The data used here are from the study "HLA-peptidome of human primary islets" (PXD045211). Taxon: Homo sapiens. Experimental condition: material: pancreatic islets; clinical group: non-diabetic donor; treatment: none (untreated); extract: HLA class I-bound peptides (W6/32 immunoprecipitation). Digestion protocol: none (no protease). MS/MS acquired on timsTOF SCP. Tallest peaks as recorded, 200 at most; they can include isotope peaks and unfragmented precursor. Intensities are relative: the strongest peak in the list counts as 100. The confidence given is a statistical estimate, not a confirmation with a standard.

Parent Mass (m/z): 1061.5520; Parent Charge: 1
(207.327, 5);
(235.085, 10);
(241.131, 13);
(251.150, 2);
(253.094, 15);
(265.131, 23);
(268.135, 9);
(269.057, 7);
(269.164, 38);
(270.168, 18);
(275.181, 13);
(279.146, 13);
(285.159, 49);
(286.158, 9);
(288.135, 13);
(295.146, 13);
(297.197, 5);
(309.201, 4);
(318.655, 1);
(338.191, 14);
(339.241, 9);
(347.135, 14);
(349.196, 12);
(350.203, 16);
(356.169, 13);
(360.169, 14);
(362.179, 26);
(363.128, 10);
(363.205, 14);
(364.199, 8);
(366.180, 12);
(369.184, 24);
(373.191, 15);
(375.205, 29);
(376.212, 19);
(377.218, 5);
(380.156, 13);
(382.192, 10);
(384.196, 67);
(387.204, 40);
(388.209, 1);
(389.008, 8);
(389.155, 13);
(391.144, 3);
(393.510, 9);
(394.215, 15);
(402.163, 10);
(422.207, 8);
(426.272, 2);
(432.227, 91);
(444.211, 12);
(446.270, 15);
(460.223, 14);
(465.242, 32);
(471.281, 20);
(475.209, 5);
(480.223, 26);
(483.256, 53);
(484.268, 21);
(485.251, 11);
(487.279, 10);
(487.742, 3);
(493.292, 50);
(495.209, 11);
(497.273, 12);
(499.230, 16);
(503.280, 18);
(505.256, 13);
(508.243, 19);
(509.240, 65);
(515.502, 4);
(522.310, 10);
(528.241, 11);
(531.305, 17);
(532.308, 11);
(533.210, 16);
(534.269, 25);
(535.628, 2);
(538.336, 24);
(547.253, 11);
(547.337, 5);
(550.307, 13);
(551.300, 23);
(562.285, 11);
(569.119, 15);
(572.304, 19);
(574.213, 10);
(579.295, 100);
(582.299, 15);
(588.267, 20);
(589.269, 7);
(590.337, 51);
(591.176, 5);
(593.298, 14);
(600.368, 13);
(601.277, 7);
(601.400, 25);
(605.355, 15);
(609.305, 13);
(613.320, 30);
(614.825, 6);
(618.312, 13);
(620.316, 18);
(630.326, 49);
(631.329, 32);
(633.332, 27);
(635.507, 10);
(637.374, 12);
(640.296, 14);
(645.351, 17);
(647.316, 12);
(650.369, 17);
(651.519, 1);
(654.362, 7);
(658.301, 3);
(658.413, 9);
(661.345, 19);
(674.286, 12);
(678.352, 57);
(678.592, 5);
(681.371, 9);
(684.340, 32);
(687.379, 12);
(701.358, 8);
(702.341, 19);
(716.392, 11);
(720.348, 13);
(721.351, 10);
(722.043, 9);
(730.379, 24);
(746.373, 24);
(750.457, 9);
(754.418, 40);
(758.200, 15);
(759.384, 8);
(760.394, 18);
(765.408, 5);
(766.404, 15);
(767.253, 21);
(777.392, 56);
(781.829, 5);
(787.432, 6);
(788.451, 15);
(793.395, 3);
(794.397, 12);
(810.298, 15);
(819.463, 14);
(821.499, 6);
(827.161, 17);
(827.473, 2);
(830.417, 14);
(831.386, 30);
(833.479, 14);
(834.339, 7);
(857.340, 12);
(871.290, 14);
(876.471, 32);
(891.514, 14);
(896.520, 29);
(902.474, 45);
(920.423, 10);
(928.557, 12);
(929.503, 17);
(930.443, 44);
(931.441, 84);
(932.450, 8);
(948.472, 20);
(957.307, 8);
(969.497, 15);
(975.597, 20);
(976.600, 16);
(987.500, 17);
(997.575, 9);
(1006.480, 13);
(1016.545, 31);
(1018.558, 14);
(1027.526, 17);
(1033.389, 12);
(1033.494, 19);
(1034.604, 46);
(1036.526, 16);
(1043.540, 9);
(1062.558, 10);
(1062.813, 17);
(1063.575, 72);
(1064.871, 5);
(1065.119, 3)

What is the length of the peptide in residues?
Its length is 9 residues.

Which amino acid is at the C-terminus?
That is leucine or isoleucine (L/I).

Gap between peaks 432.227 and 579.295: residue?
The difference is 147.068, which corresponds to phenylalanine (F), residue mass 147.068.

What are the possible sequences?
GQVFFVDHI
Confidence: secure
Alternative assignments: nothing close

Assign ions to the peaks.
269.16,y2
384.20,y3
483.26,y4
630.33,y5
777.39,y6
876.47,y7
285.16,b3
432.23,b4
579.30,b5
678.35,b6
793.40,b7
930.44,b8
251.15,y2-H2O
366.18,y3-H2O
465.24,y4-H2O
759.38,y6-H2O
987.50,y8-NH3
562.29,b5-NH3
661.35,b6-NH3
551.30,a5
650.37,a6
1043.54,parent-H2O
375.21,internal QVF
394.22,internal VFF
499.23,internal FVDH
509.24,internal FFVD
286.16,b3 iso1
484.27,y4 iso1
631.33,y5 iso1

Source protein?
WW domain-containing oxidoreductase (WWOX, Q9NZC7), residues 71 to 79.

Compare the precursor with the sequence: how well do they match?
Against the calculated m/z of 1061.5415, the error is +9.9 ppm.

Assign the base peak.
At m/z 579.295 the ion is b5, which denotes the first 5 residues (GQVFF), charge 1+.